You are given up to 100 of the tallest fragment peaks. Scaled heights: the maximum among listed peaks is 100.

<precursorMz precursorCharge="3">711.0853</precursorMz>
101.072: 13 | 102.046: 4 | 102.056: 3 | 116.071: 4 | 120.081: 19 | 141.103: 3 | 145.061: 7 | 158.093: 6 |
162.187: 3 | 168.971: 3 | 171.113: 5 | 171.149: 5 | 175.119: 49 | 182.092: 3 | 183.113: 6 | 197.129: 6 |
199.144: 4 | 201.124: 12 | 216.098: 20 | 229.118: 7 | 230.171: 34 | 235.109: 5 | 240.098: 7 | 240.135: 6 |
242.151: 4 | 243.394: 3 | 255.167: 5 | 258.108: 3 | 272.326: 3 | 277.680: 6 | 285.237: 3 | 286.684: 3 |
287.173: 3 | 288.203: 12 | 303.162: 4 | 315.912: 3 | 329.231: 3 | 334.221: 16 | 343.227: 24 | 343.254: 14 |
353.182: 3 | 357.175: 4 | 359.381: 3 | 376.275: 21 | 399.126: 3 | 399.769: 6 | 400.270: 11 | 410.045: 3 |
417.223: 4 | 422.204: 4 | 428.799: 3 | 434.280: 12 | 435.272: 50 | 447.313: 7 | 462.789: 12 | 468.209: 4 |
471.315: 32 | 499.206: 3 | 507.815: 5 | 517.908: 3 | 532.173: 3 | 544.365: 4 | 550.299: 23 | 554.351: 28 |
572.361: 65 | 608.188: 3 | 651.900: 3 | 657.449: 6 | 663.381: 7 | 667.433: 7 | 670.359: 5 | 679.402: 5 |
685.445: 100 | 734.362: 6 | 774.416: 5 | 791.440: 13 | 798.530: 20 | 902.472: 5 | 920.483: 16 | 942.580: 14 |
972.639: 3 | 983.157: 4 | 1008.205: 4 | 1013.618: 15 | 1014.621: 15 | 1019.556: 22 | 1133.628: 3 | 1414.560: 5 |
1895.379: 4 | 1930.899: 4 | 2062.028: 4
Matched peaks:
- Imm-Q, 101.072
- Imm-E, 102.056
- Imm-F, 120.081
- internal SG, 145.061
- y1-NH3+, 158.093
- internal AV, 171.113
- internal VV-CO, 171.149
- y1+, 175.119
- internal IS-H2O, 183.113
- internal VV, 199.144
- internal IS, 201.124
- internal SGA, 216.098
- internal VE, 229.118
- whole tag, 230.171
- internal EQ-H2O, 240.098
- internal QL, 242.151
- internal EQ, 258.108
- y2+, 288.203
- b1+, 343.254
- internal VEQ, 357.175
- y3+, 435.272
- b2+, 471.315
- a3+, 544.365
- y4+, 550.299
- b3-H2O+, 554.351
- b3+, 572.361
- a4+, 657.449
- y5+, 663.381
- b4-H2O+, 667.433
- b4+, 685.445
- y6-NH3+, 774.416
- y6+, 791.440
- b5+, 798.530
- y7-H2O+, 902.472
- y7+, 920.483
- b7+, 942.580
- b8+, 1013.618
- b8+ M+1, 1014.621
- y8+, 1019.556
Best candidate: (+229.16)-LQTLISGAVVEQLDFLR
Confidence: very high, 99%
Monoisotopic mass: 2130.2251 Da; Mass error: +4.2 ppm; Share of listed intensity explained: 71%; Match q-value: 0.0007; Precursor neutral mass: 2130.234 Da

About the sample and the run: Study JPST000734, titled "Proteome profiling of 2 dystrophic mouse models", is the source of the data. organism=Mus musculus. Experimental condition: strain: C57BL/6 background; material: tibialis anterior muscle; health: mixed: healthy and Duchenne muscular dystrophy models; time: 80 weeks of age; multiplexed genotypes: wild type, mdx, mdx52 (3 mice each); fraction: IEF fraction 41. Proteins were cut into peptides with trypsin. Instrument: Q Exactive, HCD.